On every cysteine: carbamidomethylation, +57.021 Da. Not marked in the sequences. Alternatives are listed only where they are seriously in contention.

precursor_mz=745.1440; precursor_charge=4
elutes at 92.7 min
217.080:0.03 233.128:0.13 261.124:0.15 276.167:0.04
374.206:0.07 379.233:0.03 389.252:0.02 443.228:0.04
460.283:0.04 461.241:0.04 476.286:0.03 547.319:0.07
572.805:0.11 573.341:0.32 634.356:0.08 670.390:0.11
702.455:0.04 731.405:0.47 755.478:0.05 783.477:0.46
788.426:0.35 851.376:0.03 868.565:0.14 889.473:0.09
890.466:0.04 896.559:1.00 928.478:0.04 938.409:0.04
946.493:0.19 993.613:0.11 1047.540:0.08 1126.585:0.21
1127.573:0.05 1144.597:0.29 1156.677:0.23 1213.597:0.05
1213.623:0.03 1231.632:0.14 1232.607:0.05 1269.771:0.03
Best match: PPPPALPILPYLSSSSESPTGTGPSSALTR (prob. 99%)
Mods: none; Elemental formula: C133H213N33O44; Precursor mass error: +0.8 ppm; Cleavages seen: 19 of 29; Source protein: NAD(+) diphosphatase (SMACR_06704, A0A8S8ZWD5); Position in protein: 2-31; Taxon: Sordaria macrospora
Assignments: SE internal (217.080); PY-CO internal (233.128); PY internal (261.124); y2+ (276.167); LPY internal (374.206); PPAL internal (379.233); y3+ (389.252); y4+ (460.283); PYLS internal (461.241); PPPAL internal (476.286); y5+ (547.319); y12++ (572.805); b6+ (573.341); y6+ (634.356); b7+ (670.390); y7+ (731.405); a8+ (755.478); b8+ (783.477); y8+ (788.426); a9+ (868.565); y9+ (889.473); b9+ (896.559); y10-H2O+ (928.478); y10+ (946.493); b10+ (993.613); y11+ (1047.540); y12-H2O+ (1126.585); y12-NH3+ (1127.573); y12+ (1144.597); b11+ (1156.677); y13-H2O+ (1213.623); y13+ (1231.632); b12+ (1269.771)

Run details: This one is from Sordaria macrospora. Experimental condition: strain: R19027 (wild type); genotype: wild type; genome: PRJNA391581; material: mycelium; time: 7 days; medium: BMM liquid medium; method: trypsin digestion, pH 8. Proteolysis was carried out with trypsin.